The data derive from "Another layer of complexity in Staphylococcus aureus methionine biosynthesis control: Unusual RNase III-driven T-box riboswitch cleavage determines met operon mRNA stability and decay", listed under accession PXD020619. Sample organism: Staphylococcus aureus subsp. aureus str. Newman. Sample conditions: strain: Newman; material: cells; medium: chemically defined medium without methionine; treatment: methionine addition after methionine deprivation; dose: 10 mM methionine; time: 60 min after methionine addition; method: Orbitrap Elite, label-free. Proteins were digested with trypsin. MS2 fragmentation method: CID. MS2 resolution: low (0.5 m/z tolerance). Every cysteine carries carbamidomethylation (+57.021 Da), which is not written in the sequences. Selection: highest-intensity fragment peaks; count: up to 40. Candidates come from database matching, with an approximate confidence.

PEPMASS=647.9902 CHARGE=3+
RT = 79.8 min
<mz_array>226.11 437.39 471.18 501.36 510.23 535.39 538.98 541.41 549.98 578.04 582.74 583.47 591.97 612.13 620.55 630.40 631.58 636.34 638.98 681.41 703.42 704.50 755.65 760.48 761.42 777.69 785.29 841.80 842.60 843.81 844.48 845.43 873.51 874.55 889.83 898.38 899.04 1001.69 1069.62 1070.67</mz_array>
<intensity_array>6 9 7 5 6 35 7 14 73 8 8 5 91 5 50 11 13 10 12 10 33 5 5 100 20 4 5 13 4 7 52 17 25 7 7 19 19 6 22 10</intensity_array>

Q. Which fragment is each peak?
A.
y8^2	437.39
b8^2	471.18
y9^2	501.36
b9^2	535.39
y10^2	549.98
b10^2	591.97
b11^2	620.55
y11^2	631.58
b6	681.41
y6	703.42
y7	760.48
y7 13C	761.42
b14^2	777.69
b15^2	841.80
b7	844.48
y8	873.51
y8 13C	874.55
b16^2	898.38
y9	1001.69
b9	1069.62
b9 13C	1070.67

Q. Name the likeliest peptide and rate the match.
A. DHVTLDYPQLGGEQELK, probability 0.99